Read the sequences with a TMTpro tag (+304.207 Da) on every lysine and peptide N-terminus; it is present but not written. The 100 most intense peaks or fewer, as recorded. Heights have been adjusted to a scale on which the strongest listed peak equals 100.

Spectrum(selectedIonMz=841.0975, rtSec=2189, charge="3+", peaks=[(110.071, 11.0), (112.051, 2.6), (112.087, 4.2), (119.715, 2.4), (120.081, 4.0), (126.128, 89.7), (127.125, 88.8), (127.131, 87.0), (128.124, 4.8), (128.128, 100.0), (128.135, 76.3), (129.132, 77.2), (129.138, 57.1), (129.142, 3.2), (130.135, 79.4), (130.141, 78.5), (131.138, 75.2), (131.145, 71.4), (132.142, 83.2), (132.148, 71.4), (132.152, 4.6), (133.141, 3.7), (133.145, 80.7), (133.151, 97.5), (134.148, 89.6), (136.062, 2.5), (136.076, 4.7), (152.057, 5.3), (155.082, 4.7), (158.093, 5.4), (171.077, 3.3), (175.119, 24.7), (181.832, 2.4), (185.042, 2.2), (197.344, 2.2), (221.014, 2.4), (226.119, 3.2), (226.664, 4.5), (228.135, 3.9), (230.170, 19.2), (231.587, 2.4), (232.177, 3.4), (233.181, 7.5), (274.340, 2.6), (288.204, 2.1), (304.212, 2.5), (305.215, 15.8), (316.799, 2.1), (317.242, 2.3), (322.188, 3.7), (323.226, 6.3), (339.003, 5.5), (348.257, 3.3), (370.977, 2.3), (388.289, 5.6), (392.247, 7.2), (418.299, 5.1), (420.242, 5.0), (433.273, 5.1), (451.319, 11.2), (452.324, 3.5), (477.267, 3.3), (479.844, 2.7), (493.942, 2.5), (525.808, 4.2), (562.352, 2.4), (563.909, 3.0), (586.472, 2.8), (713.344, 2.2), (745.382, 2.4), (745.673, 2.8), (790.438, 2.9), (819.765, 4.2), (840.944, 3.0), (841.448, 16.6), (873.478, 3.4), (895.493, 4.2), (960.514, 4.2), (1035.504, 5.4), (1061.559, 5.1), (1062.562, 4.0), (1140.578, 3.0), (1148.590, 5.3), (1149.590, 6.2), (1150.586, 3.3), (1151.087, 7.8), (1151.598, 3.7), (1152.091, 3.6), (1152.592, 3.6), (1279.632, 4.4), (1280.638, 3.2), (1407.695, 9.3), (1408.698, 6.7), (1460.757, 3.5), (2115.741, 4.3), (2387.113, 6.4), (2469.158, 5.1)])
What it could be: {"DM(+15.99)KDQMSTSSVQALAER": "confident, 98%"}
Calculated mass: 2520.2809 Da; Error: -4.1 ppm; Explained intensity: 85%; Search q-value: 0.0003; Protein's organism: Homo sapiens; Observed mass: 2520.271 Da; Order not fixed by the main ion series: M2-D4, S10-E16
Identified fragments:
175.119  y1 +R
873.478  y8
960.514  y9 +S
1061.559  y10 +T
1148.590  y11 +S
1279.632  y12 +M
1407.695  y13 +Q
420.242  b1 +D
158.093  y1-NH3
392.247  a1
819.765  p-CH4SO^3
112.087  imm. R-NH3
305.215  whole tag
126.128  tag reporter
127.125  tag reporter
127.131  tag reporter
128.124  tag reporter
128.128  tag reporter
128.135  tag reporter
129.132  tag reporter
129.138  tag reporter
129.142  tag reporter
130.135  tag reporter
130.141  tag reporter
131.138  tag reporter
131.145  tag reporter
132.142  tag reporter
132.148  tag reporter
132.152  tag reporter
133.141  tag reporter
133.145  tag reporter
133.151  tag reporter
134.148  tag reporter
1062.562  y10+i
1149.590  y11+i
1150.586  y11+2i
1151.598  y11+3i
1280.638  y12+i
1408.698  y13+i

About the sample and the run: Species of origin: Homo sapiens. Sample conditions: strain: LNCaP; material: nuclear lysate. Proteins were subjected to digestion with trypsin. The spectra come from Orbitrap Exploris 480, and fragmentation was by HCD.